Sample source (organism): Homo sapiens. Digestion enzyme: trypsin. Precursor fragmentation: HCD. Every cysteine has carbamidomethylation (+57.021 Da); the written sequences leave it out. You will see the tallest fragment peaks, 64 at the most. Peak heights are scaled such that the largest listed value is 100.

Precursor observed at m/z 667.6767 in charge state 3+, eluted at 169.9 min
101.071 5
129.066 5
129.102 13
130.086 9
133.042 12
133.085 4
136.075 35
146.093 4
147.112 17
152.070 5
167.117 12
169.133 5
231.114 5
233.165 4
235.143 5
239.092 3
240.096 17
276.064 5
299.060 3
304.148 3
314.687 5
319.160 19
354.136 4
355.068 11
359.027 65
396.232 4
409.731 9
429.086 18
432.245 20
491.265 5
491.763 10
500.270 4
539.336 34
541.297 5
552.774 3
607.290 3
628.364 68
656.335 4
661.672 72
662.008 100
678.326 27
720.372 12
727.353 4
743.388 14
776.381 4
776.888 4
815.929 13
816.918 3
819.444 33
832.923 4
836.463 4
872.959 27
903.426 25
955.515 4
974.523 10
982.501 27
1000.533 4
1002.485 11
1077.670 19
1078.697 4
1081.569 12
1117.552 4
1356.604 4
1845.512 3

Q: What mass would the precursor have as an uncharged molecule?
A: With 1.00728 as the proton mass, (m/z − 1.00728) × 3 = 2000.008 Da.

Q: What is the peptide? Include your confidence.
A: QQNPRLVYVCDPVLGDK
Reliability: 99%

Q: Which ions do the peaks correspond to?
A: prec-17^3+ 662.008; prec-18^3+ 661.672; y6 628.364; imm. Y 136.075; b7-17 819.444; b11-18^2+ 678.326; y15^2+ 872.959; b8-17 982.501; y8 903.426; y4 432.245; y3 319.160; y1 147.112; b2-17 240.096; y7 743.388; y14^2+ 815.929; y1-18 129.102; b6-17 720.372; imm. C(cam) 133.042; b9-17 1081.569; y9 1002.485; b8-17^2+ 491.763; y1-17 130.086; b7-18^2+ 409.731; a1 101.071; b9-17^2+ 541.297; b8-18^2+ 491.265; internal-CD 276.064; y6^2+ 314.687; b13-17^2+ 776.888; b13-18^2+ 776.381; b7 836.463; b12-17^2+ 727.353; b8^2+ 500.270; b3-17 354.136; b14-18^2+ 832.923; b5-17^2+ 304.148; b5-17 607.290

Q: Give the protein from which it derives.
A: Pyridoxal kinase (PDXK, O00764), residues 103 to 119.

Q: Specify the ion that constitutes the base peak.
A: The m/z 662.008 peak is prec-17^3+, meaning the whole peptide after loss of ammonia.

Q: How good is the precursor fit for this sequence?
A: That is an error of -3.3 ppm, since the calculated m/z is 667.6789.

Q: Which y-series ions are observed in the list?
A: y1, y3, y4, y6, y7, y8, y9, y14 and y15.